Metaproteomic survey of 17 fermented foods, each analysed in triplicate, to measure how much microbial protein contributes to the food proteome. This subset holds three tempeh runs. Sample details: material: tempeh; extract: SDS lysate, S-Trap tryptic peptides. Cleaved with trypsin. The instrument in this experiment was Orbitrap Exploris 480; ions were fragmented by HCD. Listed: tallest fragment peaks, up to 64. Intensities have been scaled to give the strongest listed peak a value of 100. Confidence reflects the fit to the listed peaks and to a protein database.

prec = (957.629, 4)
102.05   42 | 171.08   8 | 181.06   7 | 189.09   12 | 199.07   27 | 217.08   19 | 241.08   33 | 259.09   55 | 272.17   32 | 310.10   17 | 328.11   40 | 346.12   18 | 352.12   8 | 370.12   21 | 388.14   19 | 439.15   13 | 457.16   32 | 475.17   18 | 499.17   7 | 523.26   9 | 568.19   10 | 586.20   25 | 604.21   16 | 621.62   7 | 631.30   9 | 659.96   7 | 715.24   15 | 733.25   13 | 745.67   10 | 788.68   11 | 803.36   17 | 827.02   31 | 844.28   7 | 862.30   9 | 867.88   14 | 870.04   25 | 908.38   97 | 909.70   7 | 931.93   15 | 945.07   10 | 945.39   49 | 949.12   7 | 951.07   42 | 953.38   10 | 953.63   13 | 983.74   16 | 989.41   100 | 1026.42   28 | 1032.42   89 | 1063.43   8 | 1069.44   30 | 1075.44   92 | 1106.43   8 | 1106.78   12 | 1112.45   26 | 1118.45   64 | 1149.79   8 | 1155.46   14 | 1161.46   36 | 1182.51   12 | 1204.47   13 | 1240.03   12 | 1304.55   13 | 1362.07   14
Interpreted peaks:
| m/z | ion |
|---|---|
| 272.17 | y2 |
| 523.26 | y9++ |
| 631.30 | y11++ |
| 803.36 | y14++ |
| 867.88 | y15++ |
| 931.93 | y16++ |
| 621.62 | y16+++ |
| 659.96 | y17+++ |
| 745.67 | y19+++ |
| 1182.51 | y20++ |
| 788.68 | y20+++ |
| 1240.03 | y21++ |
| 827.02 | y21+++ |
| 1304.55 | y22++ |
| 870.04 | y22+++ |
| 1362.07 | y23++ |
| 908.38 | y23+++ |
| 951.07 | y24+++ |
| 989.41 | y25+++ |
| 1032.42 | y26+++ |
| 1075.44 | y27+++ |
| 1118.45 | y28+++ |
| 1161.46 | y29+++ |
| 1204.47 | y30+++ |
| 217.08 | b2 |
| 346.12 | b3 |
| 475.17 | b4 |
| 604.21 | b5 |
| 733.25 | b6 |
| 862.30 | b7 |
| 199.07 | b2-H2O |
| 328.11 | b3-H2O |
| 457.16 | b4-H2O |
| 586.20 | b5-H2O |
| 715.24 | b6-H2O |
| 844.28 | b7-H2O |
| 102.05 | a1 |
| 189.09 | a2 |
| 953.38 | p-NH3++++ |
| 241.08 | int. EE-H2O |
| 259.09 | int. EE |
| 370.12 | int. EEE-H2O |
| 388.14 | int. EEE |
| 953.63 | p-NH3++++ 13C |
Leading candidate: ESEEEEEDQDEDEEQDKESQESEGSESQREPR
Assignment confidence: 99%
PTMs: none
Calculated monoisotopic mass: 3826.4805 Da
Share of listed intensity explained: 81%